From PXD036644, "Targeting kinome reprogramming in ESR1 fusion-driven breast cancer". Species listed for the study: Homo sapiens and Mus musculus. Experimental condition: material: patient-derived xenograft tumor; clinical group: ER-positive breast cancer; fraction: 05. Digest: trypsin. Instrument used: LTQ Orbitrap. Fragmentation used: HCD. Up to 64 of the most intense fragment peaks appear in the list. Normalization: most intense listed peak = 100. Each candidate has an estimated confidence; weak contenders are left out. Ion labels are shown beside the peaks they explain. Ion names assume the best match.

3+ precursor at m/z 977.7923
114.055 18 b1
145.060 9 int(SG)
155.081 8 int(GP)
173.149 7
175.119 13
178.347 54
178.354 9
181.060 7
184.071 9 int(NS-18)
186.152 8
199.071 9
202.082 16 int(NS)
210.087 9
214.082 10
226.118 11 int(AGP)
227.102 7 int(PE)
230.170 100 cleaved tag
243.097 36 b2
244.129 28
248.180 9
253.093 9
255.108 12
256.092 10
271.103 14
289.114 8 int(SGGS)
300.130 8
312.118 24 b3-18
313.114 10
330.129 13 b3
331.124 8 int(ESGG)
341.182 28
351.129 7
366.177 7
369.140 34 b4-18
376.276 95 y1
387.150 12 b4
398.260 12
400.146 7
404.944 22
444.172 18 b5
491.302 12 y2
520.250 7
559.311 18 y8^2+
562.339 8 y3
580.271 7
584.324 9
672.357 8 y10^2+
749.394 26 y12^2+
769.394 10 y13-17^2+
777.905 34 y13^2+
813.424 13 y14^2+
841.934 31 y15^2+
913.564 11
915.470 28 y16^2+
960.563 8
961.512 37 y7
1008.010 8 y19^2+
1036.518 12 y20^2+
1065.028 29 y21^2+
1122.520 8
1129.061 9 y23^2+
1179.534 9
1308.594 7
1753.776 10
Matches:
* [Acetyl]-AESGGSSGGAGGGGAFGAGPGPERPNSTADK[TMT6plex] [0.99]
Theoretical neutral mass: 2930.3594 Da
Precursor error: -1.5 ppm
Share of listed intensity explained: 65%
Backbone bonds with an ion: 20 of 30
Protein match: Kelch-like protein 26 (KLHL26, Q53HC5)
Order not shown by the fragments: S6-G8, G9-A10, G13-A15, P20-G21, P22-E23, P25-T28